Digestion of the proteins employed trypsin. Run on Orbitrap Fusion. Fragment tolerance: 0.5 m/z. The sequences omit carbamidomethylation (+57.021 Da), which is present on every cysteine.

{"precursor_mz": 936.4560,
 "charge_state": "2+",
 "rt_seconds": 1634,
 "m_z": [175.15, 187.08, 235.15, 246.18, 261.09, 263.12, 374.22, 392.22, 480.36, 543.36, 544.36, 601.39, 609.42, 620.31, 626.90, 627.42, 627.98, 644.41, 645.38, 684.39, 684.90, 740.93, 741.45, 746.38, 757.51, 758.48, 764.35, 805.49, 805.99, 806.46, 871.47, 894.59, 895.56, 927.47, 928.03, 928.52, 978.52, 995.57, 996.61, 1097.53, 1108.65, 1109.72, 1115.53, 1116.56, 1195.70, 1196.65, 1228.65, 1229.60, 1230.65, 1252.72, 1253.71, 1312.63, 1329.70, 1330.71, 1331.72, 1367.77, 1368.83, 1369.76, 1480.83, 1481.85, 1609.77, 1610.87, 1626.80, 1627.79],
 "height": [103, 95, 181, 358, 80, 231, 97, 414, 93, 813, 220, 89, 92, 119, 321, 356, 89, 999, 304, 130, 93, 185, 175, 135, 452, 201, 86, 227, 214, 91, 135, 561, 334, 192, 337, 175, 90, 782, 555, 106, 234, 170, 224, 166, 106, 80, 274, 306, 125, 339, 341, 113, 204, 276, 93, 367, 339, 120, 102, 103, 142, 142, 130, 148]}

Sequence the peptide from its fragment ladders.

The precursor is at m/z 936.4560, its charge is 2+, and its neutral mass is 1870.897 Da.

Reading the y ions from the C-terminus, with water plus a proton (19.018) as the start:
y1 175.15: +156.13 = R
y2 246.18: +71.03 = A
y? 543.36: +297.18 = perhaps C(+57.02) + H (order unknown)
y? 644.41: +101.05 = T
y? 757.51: +113.10 = L/I
y? 894.59: +137.08 = H
y? 995.57: +100.98 = T
y? 1108.65: +113.08 = L/I
y? 1195.70: +87.05 = S
y? 1252.72: +57.02 = G
y? 1367.77: +115.05 = D
y? 1480.83: +113.06 = L/I
Between the last y ion and the whole peptide (MH+): 391.07 = a gap, not read here

b series read N-terminus first; origin at a proton (1.007):
b2 263.12: +262.11 = perhaps D + F, or D + M(+15.99), or M + M, or V + Y (order unknown)
b3 392.22: +129.10 = E
b5 620.31: +228.09 = perhaps D + L/I, or E + V, or M + P, or N + N (order unknown)
b7 764.35: +144.04 = perhaps G + S (order unknown)
b9 978.52: +214.17 = perhaps D + V, or L/I + T (order unknown)
b10 1115.53: +137.01 = H
b11 1228.65: +113.12 = L/I
b12 1329.70: +101.05 = T
b? 1626.80: +297.10 = perhaps C(+57.02) + H (order unknown)
Delta mass, final b ion to full peptide (MH+ minus water): 227.09 = perhaps A + R, or K/Q + V, or L/I + N (order unknown)

Together the steps give <262.11>ELDGSLTHLT<297.10>AR, with each open stretch written as its mass. L = Leu or Ile.

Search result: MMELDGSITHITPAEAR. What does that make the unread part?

MM accounts for the 262.11 gap (calc. 262.081).
PAE accounts for the 297.10 gap (calc. 297.132).
The whole peptide comes to 1870.892 Da, against 1870.897 measured.

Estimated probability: 99%
Annotation: 175.15 = y1, 235.15 = a2, 246.18 = y2, 263.12 = b2, 374.22 = b3-H2O, 392.22 = b3, 543.36 = y5, 544.36 = y5 13C, 620.31 = b5, 626.90 = y12 2+, 644.41 = y6, 645.38 = y6 13C, 684.39 = y13 2+, 740.93 = y14 2+, 746.38 = b7-H2O, 757.51 = y7, 758.48 = y7 13C, 764.35 = b7, 805.49 = y15 2+, 894.59 = y8, 895.56 = y8 13C, 927.47 = p-H2O 2+, 978.52 = b9, 995.57 = y9, 996.61 = y9 13C, 1097.53 = b10-H2O, 1108.65 = y10, 1109.72 = y10 13C, 1115.53 = b10, 1116.56 = b10 13C, 1195.70 = y11, 1196.65 = y11 13C, 1228.65 = b11, 1252.72 = y12, 1329.70 = b12, 1367.77 = y13, 1368.83 = y13 13C, 1480.83 = y14, 1481.85 = y14 13C, 1609.77 = y15 or b15-NH3, 1626.80 = b15, 1627.79 = b15 13C